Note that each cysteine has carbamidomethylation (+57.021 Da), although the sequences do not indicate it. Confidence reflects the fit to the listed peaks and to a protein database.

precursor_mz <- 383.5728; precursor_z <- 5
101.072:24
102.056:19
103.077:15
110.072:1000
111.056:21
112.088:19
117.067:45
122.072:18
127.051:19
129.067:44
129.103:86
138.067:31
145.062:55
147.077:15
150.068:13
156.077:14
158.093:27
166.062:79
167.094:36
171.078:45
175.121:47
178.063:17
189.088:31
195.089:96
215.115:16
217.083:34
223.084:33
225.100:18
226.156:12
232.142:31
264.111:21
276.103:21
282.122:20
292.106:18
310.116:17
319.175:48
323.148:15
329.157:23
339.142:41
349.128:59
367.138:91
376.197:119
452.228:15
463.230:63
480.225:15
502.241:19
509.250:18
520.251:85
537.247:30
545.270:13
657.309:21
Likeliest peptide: [Formyl]-HGSGLGHSSSHGQHGSGSGR (confidence 0.75)
Assigned peaks: {"101.072": "Q immonium", "110.072": "H immonium", "112.088": "R-NH3 immonium", "117.067": "int GS-CO", "127.051": "int GS-H2O", "138.067": "a1", "145.062": "int GS", "158.093": "y1-NH3", "166.062": "b1", "175.121": "y1", "195.089": "a2", "215.115": "y2-NH3", "223.084": "b2", "225.100": "int HS", "232.142": "y2", "282.122": "a3", "292.106": "b3-H2O", "310.116": "b3", "319.175": "y3", "323.148": "int HGQ", "329.157": "y7²⁺", "339.142": "a4", "349.128": "b4-H2O", "367.138": "b4", "376.197": "y4", "452.228": "a5", "463.230": "y5", "480.225": "b5", "502.241": "y6-H2O", "509.250": "a6", "520.251": "y6", "537.247": "b6", "657.309": "y7"}

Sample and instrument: The sample is from Homo sapiens. Proteins were digested with trypsin. Instrument used: Orbitrap Fusion Lumos. Fragmentation used: HCD.